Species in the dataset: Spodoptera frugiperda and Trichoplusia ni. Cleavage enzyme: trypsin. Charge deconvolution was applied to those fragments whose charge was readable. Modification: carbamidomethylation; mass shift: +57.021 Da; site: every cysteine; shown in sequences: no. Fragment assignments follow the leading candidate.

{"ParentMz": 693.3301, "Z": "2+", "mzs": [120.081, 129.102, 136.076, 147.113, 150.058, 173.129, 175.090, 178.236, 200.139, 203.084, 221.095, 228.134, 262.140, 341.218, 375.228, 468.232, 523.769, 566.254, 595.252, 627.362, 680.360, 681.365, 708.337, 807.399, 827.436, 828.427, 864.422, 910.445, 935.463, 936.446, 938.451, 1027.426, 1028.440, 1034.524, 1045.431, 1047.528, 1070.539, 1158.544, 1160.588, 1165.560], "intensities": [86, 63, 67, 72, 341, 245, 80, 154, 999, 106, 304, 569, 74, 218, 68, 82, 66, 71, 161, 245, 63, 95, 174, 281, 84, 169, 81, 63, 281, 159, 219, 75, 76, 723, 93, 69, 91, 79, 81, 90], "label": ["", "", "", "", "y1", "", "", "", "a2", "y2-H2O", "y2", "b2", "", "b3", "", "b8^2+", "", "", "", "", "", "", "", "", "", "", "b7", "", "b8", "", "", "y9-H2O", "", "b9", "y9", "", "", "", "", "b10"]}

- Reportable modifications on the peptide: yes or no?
  Nope.

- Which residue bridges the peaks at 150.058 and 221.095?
  The spacing of 71.037 matches alanine (A), whose residue mass is 71.037.

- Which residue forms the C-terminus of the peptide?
  The residue is methionine (M).

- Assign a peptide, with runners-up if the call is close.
  NLIQEEHAVMAM
P(correct): 99%

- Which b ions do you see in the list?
  b2, b3, b7, b8, b9 and b10.